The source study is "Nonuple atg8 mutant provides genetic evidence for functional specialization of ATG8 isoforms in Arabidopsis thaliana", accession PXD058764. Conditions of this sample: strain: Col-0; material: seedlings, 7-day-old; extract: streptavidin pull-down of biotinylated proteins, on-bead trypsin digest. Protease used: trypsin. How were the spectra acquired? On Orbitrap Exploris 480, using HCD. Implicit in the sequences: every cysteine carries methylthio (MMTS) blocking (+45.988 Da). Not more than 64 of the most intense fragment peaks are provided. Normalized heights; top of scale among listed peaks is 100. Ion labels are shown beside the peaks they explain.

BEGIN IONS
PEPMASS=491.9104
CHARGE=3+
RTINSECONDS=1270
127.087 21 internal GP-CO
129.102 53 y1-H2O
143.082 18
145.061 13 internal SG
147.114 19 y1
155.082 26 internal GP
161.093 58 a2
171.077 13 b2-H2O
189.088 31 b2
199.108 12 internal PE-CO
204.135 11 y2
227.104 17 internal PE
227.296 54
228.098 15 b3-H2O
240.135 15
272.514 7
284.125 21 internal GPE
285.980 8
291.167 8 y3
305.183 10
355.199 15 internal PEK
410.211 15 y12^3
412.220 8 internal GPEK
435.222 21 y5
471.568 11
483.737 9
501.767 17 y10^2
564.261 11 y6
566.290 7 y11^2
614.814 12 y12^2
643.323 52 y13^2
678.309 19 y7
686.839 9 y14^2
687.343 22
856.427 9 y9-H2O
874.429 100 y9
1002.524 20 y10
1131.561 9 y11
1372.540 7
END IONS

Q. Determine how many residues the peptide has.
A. It contains 15 residues.

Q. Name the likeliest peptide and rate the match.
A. TSGPEKPVNESGSGK (firm, 99%)